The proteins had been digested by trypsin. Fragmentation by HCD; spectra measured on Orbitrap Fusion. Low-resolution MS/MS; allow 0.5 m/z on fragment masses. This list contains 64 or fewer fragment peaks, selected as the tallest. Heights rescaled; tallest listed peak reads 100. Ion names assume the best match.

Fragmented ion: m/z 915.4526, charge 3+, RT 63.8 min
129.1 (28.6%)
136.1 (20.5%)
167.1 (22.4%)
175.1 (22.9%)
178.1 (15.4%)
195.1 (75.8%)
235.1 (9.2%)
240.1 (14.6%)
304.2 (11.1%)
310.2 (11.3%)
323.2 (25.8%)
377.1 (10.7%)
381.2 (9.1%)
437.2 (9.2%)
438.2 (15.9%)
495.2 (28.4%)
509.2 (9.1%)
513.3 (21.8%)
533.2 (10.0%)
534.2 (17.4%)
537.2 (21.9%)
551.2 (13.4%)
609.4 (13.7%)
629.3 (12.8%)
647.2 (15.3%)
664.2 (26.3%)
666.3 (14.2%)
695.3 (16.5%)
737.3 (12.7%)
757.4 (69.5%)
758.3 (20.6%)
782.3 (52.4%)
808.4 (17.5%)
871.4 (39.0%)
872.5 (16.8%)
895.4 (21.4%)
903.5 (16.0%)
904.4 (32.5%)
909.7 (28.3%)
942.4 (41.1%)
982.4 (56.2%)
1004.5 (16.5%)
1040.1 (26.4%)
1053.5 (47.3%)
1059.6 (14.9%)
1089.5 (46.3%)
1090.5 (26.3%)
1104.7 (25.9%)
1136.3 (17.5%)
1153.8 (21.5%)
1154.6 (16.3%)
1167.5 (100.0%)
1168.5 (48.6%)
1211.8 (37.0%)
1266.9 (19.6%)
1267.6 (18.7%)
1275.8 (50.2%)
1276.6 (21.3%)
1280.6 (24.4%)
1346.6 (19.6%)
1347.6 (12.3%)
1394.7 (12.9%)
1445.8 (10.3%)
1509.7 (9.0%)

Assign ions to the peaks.
175.1 = y1+ | 513.3 = y5+ | 757.4 = y7+ | 871.4 = y8+ | 942.4 = y9+ | 1089.5 = y10+ | 609.4 = y11++ | 1346.6 = y12+ | 1445.8 = y13+ | 1004.5 = y18++ | 1040.1 = y19++ | 1104.7 = y20++ | 1211.8 = y22++ | 1275.8 = y23++ | 195.1 = b2+ | 323.2 = b3+ | 438.2 = b4+ | 537.2 = b5+ | 666.3 = b6+ | 737.3 = b7+ | 808.4 = b8+ | 1136.3 = b11+ | 495.2 = y5-H2O+ | 167.1 = a2+ | 509.2 = a5+ | 909.7 = precursor-H2O+++ | 136.1 = imm. Y | 758.3 = y7+ M+1 | 872.5 = y8+ M+1 | 1090.5 = y10+ M+1 | 1347.6 = y12+ M+1

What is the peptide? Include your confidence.
* GHQDVEAAQAEYVEKFANPFPAAVR (very high)

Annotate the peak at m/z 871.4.
The signal at m/z 871.4 corresponds to y8+, namely the last 8 residues (NPFPAAVR), charge 1+.

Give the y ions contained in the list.
y1, y5, y7, y8, y9, y10, y11, y12, y13, y18, y19, y20, y22 and y23.

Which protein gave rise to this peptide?
Propionyl-CoA carboxylase beta chain, mitochondrial (Pccb, Q99MN9), residues 477 to 501.